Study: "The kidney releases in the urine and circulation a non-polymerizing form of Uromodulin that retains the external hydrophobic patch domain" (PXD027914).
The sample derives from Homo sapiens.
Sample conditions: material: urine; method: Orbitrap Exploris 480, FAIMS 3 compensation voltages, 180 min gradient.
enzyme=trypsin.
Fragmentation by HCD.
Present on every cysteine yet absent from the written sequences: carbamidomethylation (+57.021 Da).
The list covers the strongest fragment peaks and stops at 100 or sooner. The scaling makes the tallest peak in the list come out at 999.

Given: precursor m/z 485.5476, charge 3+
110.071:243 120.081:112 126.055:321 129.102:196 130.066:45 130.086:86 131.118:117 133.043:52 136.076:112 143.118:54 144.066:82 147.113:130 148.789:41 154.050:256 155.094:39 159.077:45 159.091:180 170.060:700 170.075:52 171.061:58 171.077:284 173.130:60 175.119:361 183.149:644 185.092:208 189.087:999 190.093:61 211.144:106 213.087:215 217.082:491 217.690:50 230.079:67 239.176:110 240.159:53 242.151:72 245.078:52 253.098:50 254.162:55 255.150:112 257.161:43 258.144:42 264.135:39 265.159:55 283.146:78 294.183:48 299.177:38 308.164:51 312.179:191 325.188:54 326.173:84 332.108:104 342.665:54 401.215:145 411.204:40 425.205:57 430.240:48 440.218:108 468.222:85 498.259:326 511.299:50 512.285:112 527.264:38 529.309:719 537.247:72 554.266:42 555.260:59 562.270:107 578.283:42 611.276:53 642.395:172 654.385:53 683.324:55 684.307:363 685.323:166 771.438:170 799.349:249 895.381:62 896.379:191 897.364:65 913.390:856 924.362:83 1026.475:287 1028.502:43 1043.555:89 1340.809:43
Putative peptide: SEDPINDGEWHR (0.99)
Monoisotopic mass: 1453.6222 Da | Precursor error: -0.9 ppm | Explained intensity: 42% | Backbone bonds with an ion: 10 of 11 | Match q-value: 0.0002 | Organism: Homo sapiens
Fragment assignments: 189.087 (a2), 913.390 (y7), 217.082 (b2), 684.307 (y11²⁺), 175.119 (y1), 498.259 (y3), 1026.475 (y8), 799.349 (y6), 110.071 (imm H), 896.379 (y7-NH3), 312.179 (y2), 159.091 (imm W), 440.218 (int. DPIN), 562.270 (y9²⁺), 332.108 (b3), 326.173 (int. DPI), 895.381 (y7-H2O), 190.093 (a2 M+1), 325.188 (int. PIN), 342.665 (y5²⁺), 611.276 (y10-NH3²⁺)